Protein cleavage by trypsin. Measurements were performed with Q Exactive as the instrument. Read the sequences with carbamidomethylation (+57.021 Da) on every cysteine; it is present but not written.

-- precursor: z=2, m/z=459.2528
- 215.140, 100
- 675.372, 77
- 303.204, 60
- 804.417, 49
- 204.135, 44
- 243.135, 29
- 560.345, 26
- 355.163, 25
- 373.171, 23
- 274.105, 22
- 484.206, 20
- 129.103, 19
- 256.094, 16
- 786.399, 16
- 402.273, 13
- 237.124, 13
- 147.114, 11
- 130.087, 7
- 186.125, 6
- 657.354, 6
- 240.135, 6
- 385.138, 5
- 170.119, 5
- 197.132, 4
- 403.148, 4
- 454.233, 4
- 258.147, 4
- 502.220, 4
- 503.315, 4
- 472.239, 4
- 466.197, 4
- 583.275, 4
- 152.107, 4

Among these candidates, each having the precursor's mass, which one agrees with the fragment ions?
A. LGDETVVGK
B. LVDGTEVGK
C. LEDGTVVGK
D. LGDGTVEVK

LEDGTVVGK, option C.

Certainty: high
Fragment matches: 215.140 a2, 675.372 y7, 303.204 y3, 804.417 y8, 204.135 y2, 243.135 b2, 560.345 y6, 373.171 internal-DGTV, 274.105 internal-DGT, 129.103 y1-H2O, 256.094 internal-DGT-H2O, 786.399 y8-H2O, 402.273 y4, 147.114 y1, 130.087 y1-NH3, 186.125 y2-H2O, 657.354 y7-H2O, 240.135 internal-GTV-H2O, 403.148 internal-EDGT, 258.147 internal-GTV, 503.315 y5